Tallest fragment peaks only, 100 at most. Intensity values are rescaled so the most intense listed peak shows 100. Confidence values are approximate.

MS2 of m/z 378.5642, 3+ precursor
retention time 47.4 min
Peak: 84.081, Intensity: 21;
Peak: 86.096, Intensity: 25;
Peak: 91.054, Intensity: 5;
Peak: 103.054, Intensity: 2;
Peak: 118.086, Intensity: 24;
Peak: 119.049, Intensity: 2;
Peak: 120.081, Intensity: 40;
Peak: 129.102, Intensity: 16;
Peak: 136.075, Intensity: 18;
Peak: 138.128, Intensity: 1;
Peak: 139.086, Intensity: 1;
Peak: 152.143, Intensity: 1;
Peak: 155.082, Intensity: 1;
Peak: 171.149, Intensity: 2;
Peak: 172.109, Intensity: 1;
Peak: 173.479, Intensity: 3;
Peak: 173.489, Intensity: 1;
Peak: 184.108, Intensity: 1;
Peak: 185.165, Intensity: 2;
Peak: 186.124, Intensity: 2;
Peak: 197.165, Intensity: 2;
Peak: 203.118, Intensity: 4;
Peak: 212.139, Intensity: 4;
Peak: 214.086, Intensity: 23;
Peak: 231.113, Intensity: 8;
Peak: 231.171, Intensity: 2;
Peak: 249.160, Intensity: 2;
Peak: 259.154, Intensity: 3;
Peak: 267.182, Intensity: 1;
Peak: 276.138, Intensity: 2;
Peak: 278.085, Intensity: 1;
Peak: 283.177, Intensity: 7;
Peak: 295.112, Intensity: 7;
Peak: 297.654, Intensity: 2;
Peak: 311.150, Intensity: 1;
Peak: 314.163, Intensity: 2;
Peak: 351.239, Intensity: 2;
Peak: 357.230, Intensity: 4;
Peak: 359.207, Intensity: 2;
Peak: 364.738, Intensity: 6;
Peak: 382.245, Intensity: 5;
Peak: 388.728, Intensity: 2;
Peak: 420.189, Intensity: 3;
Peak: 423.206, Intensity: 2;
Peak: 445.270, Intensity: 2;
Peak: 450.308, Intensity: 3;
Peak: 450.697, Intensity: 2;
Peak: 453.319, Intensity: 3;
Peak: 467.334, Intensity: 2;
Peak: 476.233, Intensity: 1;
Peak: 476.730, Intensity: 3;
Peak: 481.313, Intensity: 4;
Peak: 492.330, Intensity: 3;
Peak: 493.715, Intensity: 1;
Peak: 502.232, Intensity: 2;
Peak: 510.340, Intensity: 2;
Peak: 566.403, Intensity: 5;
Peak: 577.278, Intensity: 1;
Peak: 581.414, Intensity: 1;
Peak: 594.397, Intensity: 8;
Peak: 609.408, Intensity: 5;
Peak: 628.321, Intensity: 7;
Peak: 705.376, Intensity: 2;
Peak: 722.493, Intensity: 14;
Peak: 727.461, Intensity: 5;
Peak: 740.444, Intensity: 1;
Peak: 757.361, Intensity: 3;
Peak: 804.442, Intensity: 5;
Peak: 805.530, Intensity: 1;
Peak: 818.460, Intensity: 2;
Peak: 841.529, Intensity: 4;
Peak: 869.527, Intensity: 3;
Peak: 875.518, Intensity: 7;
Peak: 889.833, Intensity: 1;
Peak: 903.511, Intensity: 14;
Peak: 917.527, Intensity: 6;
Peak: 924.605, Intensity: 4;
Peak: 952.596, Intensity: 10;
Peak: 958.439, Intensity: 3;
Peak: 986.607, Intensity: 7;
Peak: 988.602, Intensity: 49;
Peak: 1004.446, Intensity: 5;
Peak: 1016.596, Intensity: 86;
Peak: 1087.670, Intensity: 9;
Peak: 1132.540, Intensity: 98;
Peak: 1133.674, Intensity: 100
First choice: FM[+15.9949]KPGKVVLV, probability 99%
Modifications: oxidation on M2 | Theoretical neutral mass: 1132.6678 Da | Share of listed intensity explained: 58%
Fragment matches: 118.09: y1 | 231.17: y2 | 986.61: y9 | 295.11: b2 | 423.21: b3 | 577.28: b5 | 705.38: b6 | 804.44: b7 | 903.51: b8 | 1016.60: b9 | 231.11: b2-CH4SO | 359.21: b3-CH4SO | 740.44: b7-CH4SO | 952.60: b9-CH4SO | 875.52: a8 | 988.60: a9 | 357.23: precursor-CH4SO(3+) | 1133.67: precursor | 283.18: KPG internal | 382.25: PGKV internal | 481.31: PGKVV internal | 594.40: PGKVVL internal | 84.08: K-NH3 immonium | 86.10: L/I immonium | 120.08: F immonium

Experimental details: Taxon: Homo sapiens. Conditions of this sample: run type: fraction series; strain: SK-N-MC expressing HLA-A*02:01; material: cells; health: Ewing sarcoma; treatment: untreated; extract: HLA class I peptides (bb7.2 immunoprecipitation); fraction: 3. Enzyme field: none; sample not digested. The mass spectrometer used for acquisition was Orbitrap Fusion.